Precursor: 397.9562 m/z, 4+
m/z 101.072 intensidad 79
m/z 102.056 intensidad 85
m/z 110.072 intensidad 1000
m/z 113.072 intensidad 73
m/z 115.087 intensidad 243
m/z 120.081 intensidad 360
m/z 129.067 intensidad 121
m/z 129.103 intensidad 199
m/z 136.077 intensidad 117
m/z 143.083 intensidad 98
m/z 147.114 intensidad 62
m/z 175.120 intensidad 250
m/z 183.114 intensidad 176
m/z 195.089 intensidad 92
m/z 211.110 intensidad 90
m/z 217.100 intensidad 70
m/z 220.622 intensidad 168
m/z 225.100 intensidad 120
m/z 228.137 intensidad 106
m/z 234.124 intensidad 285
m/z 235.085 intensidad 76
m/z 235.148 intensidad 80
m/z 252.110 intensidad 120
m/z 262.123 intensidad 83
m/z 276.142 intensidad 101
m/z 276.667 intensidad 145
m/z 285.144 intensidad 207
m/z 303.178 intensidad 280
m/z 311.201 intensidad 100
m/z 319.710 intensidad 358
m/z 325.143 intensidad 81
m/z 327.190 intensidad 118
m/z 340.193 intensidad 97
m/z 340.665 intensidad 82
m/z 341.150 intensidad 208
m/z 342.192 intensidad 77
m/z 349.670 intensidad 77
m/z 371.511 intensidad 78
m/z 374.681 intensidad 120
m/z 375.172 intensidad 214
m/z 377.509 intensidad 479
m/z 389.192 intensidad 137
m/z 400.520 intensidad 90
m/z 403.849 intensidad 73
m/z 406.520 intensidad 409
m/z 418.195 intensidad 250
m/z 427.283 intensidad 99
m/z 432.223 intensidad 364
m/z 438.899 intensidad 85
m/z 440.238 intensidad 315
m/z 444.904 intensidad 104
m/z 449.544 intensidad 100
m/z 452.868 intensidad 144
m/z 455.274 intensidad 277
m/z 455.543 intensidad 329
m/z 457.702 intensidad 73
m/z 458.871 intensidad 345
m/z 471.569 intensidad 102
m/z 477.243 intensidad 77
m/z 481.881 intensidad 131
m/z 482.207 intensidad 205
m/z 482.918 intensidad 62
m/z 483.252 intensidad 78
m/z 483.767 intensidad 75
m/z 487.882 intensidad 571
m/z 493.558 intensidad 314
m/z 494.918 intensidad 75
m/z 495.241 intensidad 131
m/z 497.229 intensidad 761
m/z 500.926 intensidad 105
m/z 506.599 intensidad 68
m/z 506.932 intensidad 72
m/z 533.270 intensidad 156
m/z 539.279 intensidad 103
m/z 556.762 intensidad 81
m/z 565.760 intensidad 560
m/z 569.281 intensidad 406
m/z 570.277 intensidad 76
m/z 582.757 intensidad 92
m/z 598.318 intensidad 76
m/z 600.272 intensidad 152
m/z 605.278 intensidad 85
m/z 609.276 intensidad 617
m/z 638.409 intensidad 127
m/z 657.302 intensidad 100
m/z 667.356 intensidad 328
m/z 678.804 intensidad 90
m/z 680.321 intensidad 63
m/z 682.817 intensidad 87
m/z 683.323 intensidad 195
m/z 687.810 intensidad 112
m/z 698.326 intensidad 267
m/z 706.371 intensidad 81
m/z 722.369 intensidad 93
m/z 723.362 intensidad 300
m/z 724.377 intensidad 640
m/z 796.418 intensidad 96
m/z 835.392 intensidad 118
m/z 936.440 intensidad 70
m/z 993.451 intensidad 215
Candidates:
1) AANHTQGILNHGAER [0.99]
Molecular formula: C65H105N25O22
Calculated monoisotopic mass: 1587.7866 Da
Error: +5.7 ppm
Cleavages seen: 12 of 14
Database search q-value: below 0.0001
Protein: Nuclease SbcCD subunit C (DEACI_0396, A0A8S0VVR2)
Residues: 59-73
Species: Acididesulfobacillus acetoxydans
Precursor neutral mass: 1587.796 Da
Annotation:
y1 175.120
y4 432.223
y5 569.281
y5²⁺ 285.144
y6 683.323
y7 796.418
y9²⁺ 483.767
y11²⁺ 598.318
y12³⁺ 444.904
y13³⁺ 482.918
y14³⁺ 506.599
b2 143.083
b5 495.241
b7 680.321
b7²⁺ 340.665
y5-H2O²⁺ 276.142
y10-NH3²⁺ 539.279
b6-H2O 605.278
a2 115.087
immonium Q 101.072
immonium E 102.056
immonium H 110.072
y13³⁺ isotope 483.252
y14³⁺ isotope 506.932

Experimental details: The sample under study is from Acididesulfobacillus acetoxydans. Sample details: strain: DSM 29876; material: cells; medium: anoxic basal medium with glycerol and yeast extract; time: mid-exponential phase; treatment: nitrate as electron acceptor (20 mM nitrate). The proteins were cleaved with trypsin. Fragmentation was carried out by HCD, with Orbitrap Exploris 480 as the instrument.